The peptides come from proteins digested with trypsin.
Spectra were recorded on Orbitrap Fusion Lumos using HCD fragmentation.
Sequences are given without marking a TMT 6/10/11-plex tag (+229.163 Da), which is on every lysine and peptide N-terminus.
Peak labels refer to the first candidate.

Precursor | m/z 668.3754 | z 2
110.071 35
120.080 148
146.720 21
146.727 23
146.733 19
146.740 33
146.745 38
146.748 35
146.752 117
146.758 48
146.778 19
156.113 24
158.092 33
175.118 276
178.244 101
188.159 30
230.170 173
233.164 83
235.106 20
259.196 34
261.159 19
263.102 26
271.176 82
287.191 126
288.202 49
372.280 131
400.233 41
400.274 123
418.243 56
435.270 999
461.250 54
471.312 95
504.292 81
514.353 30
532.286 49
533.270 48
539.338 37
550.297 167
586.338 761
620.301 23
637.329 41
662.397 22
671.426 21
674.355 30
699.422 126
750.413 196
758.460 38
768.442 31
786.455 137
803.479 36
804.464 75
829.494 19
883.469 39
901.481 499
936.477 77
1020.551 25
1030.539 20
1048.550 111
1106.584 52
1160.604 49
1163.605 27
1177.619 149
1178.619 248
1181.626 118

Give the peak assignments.
immonium F = 120.080; y1-NH3 = 158.092; y1 = 175.118; whole tag = 230.170; internal FI-CO = 233.164; internal N(deam)F-CO = 235.106; a1 = 259.196; internal FI = 261.159; internal N(deam)F = 263.102; y2-NH3 = 271.176; b1 = 287.191; y2 = 288.202; a2 = 372.280; b2 = 400.274; y3-NH3 = 418.243; y3 = 435.270; b3 = 471.312; y4-H2O = 532.286; y4-NH3 = 533.270; y4 = 550.297; b4 = 586.338; y5-NH3 = 620.301; y5 = 637.329; a5 = 671.426; b5 = 699.422; y6 = 750.413; a6 = 758.460; b6-H2O = 768.442; b6 = 786.455; b7-H2O = 883.469; b7 = 901.481; y8 = 936.477; a8 = 1020.551; b8-H2O = 1030.539; b8 = 1048.550

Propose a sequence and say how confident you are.
GIAN(deam)LSN(deam)FIR, probability 0.99

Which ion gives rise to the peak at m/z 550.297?
That peak, m/z 550.297, is y4: the last 4 residues (NFIR), charge 1+.